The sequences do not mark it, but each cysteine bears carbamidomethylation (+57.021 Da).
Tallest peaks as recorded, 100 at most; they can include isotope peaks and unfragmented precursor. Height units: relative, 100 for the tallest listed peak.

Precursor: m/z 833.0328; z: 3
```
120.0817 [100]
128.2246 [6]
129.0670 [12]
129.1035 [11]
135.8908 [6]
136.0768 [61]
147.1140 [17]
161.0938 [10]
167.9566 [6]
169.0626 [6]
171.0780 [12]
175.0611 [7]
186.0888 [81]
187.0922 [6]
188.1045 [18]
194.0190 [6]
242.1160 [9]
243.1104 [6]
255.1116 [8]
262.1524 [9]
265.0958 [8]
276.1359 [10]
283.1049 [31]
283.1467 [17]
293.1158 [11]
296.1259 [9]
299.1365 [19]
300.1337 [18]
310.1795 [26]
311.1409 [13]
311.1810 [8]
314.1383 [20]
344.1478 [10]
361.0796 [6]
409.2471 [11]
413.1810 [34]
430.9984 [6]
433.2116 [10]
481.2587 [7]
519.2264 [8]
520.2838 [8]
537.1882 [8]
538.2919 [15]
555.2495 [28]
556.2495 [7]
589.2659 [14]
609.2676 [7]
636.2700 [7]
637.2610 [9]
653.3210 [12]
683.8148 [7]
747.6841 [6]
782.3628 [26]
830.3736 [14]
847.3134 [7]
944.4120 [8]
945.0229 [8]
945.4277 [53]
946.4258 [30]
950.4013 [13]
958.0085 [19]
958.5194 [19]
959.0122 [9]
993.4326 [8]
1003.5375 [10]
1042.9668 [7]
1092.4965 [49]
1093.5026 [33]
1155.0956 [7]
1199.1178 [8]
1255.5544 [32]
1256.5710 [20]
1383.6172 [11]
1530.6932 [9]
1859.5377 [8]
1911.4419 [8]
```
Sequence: (+42.01)-AGQNPGSPTDFQYFYEDEVYK
ID confidence: 0.99
Elemental formula: C114H153N25O39
Monoisotopic mass: 2496.0758 Da
Error: +0.3 ppm
Intensity explained: 72%
Bonds covered: 14 of 20
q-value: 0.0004
From protein: (E3-independent) E2 ubiquitin-conjugating enzyme (LOC113508721, A0A7E5X590)
Protein positions: 2-22
Protein's organism: Trichoplusia ni
Observed mass: 2496.077 Da
Stretches of unproven order: A1-G2, P5-D10
Identified fragments: 120.0817 (immonium F); 186.0888 (int GQ); 136.0768 (immonium Y); 945.4277 (y(7)); 1092.4965 (y(8)); 413.1810 (b(4)); 1093.5026 (y(8)+i); 1255.5544 (y(9)); 946.4258 (y(7)+i); 555.2495 (int PGSPTD); 782.3628 (y(6)); 310.1795 (y(2)); 314.1383 (int PTD); 299.1365 (b(3)); 300.1337 (int GQN); 147.1140 (y(1)); 283.1467 (int YF-CO); 538.2919 (y(4)); 589.2659 (int PTDFQ); 950.4013 (b(10)-NH3); 311.1409 (int YF); 171.0780 (b(2)); 653.3210 (y(5)); 1383.6172 (y(10)); 293.1158 (int YE); 129.1035 (y(1)-H2O); 409.2471 (y(3)); 344.1478 (int DEV); 276.1359 (int FQ); 1530.6932 (y(11)); 637.2610 (b(7)-NH3); 242.1160 (int PGS); 296.1259 (int PTD-H2O); 520.2838 (y(4)-H2O); 537.1882 (int YEDE); 311.1810 (y(2)+i); 556.2495 (int PGSPTD+i); 1042.9668 (y(17)^2); 187.0922 (int GQ+i); 243.1104 (int QN)

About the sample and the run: The biological material was derived from Trichoplusia ni. Sample details: strain: High Five cells; material: purified recombinant human UBR4/KCMF1/CALM1 complex with copurified insect proteins; extract: HisTrap affinity and size-exclusion purification. The proteins were cleaved with trypsin. Spectra were acquired by HCD fragmentation; the instrument was Orbitrap Exploris 480.